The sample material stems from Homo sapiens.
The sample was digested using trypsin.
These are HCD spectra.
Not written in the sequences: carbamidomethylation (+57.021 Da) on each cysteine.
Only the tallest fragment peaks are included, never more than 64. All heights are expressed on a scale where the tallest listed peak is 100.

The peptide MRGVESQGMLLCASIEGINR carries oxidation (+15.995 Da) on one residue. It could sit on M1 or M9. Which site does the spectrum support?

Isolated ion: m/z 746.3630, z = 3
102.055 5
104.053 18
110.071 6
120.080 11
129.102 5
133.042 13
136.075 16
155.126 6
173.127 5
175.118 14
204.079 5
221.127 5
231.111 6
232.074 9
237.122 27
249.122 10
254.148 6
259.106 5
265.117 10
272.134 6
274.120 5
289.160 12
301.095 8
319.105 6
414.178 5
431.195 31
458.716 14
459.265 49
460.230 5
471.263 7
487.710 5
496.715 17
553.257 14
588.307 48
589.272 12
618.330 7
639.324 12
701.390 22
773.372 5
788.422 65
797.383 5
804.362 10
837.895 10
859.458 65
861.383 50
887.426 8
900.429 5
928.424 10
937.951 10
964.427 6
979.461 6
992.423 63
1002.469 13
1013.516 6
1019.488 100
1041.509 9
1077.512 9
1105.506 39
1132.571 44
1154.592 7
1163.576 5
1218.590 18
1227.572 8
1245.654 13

The modification resides on M1; written in full, M[+15.9949]RGVESQGMLLCASIEGINR. Modification at M1 explains b8 2+ at 431.195, b5 at 589.272 and b8 at 861.383; modification at M9 does not.

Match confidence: very high
Assignments:
- 1019.488: y9
- 859.458: y8
- 788.422: y7
- 992.423: b9
- 861.383: b8
- 459.265: y4
- 588.307: y5
- 1132.571: y10
- 1105.506: b10
- 431.195: b8 2+
- 701.390: y6
- 1218.590: b11
- 104.053: immonium M
- 496.715: b9 2+
- 553.257: b10 2+
- 175.118: y1
- 1002.469: y9-NH3
- 133.042: immonium C(cam)
- 1245.654: y11
- 289.160: y2
- 589.272: b5
- 928.424: b9-CH4SO
- 804.362: b7
- 1077.512: a10
- 232.074: CA internal
- 1041.509: b10-CH4SO
- 301.095: CAS-H2O internal
- 1154.592: b11-CH4SO
- 272.134: y2-NH3
- 964.427: a9
- 319.105: CAS internal
- 204.079: CA-CO internal
- 274.120: LC internal
- 102.055: immonium E
- 460.230: b4
- 797.383: b8-CH4SO
- 487.710: b9-H2O 2+